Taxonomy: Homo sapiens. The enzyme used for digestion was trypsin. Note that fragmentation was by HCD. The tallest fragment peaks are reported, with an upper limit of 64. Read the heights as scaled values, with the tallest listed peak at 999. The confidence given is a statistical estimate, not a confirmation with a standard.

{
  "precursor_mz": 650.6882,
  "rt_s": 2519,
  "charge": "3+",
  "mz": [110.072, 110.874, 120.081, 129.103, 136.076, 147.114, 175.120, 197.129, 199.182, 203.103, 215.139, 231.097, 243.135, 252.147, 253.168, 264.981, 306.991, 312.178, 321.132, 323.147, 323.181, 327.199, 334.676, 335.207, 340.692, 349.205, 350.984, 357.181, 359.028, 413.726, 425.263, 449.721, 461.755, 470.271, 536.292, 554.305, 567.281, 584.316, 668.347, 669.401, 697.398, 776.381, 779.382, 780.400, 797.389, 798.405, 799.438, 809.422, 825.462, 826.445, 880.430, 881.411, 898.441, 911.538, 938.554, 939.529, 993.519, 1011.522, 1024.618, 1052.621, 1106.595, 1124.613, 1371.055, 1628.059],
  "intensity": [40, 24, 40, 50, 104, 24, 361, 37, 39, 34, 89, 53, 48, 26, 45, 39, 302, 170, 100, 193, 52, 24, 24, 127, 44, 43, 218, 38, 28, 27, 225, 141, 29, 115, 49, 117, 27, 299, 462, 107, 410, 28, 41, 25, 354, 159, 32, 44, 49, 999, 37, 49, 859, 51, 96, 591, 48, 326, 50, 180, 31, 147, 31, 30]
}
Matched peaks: {"b7": 826.445, "y7": 898.441, "b8": 939.529, "y5": 668.347, "b6": 697.398, "y1": 175.120, "y6": 797.389, "y8": 1011.522, "b5": 584.316, "y3": 425.263, "b9": 1052.621, "y2": 312.178, "y9": 1124.613, "y7²⁺": 449.721, "y4": 554.305, "b4": 470.271, "a6": 669.401, "internal LT": 215.139, "internal TE": 231.097, "a8": 911.538, "a9": 1024.618, "y4-H2O": 536.292, "y7-NH3": 881.411, "internal LQ[Deamidated]": 243.135, "y8-H2O": 993.519, "b2-NH3": 253.168, "b7-NH3": 809.422, "b6-NH3²⁺": 340.692, "b6²⁺": 349.205, "y6-H2O": 779.382, "imm(H)": 110.072, "internal ENL": 357.181, "internal LT-H2O": 197.129, "y7-H2O": 880.430, "internal TE-CO": 203.103, "y9-H2O": 1106.595, "b8-NH3²⁺": 461.755, "b7²⁺": 413.726, "y5²⁺": 334.676}
Best candidate: LRAENLQ[Deamidated]LLTENELHR
Conf.: firm, 99%
Modified residues: deamidation on Q7
Chemical formula: C83H140N26O28
Monoisotopic mass: 1949.0330 Da
Protein: Protein HEXIM1 (HEXIM1, O94992)
Location: 332-347
Residues the ladder does not order: L1-E4